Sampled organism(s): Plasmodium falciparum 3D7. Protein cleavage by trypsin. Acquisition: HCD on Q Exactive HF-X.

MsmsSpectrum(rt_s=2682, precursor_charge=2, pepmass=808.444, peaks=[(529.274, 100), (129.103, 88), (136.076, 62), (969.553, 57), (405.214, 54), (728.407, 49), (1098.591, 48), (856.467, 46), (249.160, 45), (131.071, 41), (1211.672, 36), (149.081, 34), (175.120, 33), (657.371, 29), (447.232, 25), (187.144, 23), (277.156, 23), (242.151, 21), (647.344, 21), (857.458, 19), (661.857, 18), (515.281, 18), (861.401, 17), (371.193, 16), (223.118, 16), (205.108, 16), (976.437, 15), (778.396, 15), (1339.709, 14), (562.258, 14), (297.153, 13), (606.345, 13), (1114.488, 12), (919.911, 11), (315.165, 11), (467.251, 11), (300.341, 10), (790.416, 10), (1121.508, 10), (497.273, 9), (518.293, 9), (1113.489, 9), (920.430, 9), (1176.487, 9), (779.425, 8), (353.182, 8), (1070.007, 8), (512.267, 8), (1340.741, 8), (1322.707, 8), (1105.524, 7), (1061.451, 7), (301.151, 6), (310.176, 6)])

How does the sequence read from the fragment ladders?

In neutral form, the 2+ precursor at m/z 808.444 has a mass of 1614.873 Da.

y series, read from the C-terminus, beginning at water plus a proton (19.018):
y1 175.120: +156.102 = R
y? 529.274: +354.154 = an unresolved gap
y? 657.371: +128.097 = K
y? 728.407: +71.036 = A
y? 856.467: +128.060 = Q
y? 969.553: +113.086 = L/I
y? 1098.591: +129.038 = E
y? 1211.672: +113.081 = L/I
The last y ion falls 404.21 short of MH+, which corresponds to an unresolved gap

The b ions, taken from the N-terminus, build up from a proton (1.007):
b2 277.156: +276.149 = a gap consistent with L/I + Y
b3 405.214: +128.058 = Q
b4 518.293: +113.079 = L/I
b5 647.344: +129.051 = E

Result: (276.149 Da)QLELQAK(354.154 Da)R, incomplete where a mass is shown. L = Leu or Ile.

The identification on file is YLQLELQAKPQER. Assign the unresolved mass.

- YL: calculated 276.147, observed 276.149
- PQE: calculated 354.154, observed 354.154
Total: 1614.873 Da calculated, 1614.873 Da from the precursor.

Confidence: almost certain
Peaks accounted for:
y4	529.274
immonium Y	136.076
y8	969.553
b3	405.214
y6	728.407
y9	1098.591
y7	856.467
a2	249.160
y10	1211.672
y1	175.120
y5	657.371
b2	277.156
int LQ	242.151
b5	647.344
y11-NH3^2	661.857
int QLE	371.193
y10^2	606.345
b4	518.293
int QLE-H2O	353.182
y11-NH3	1322.707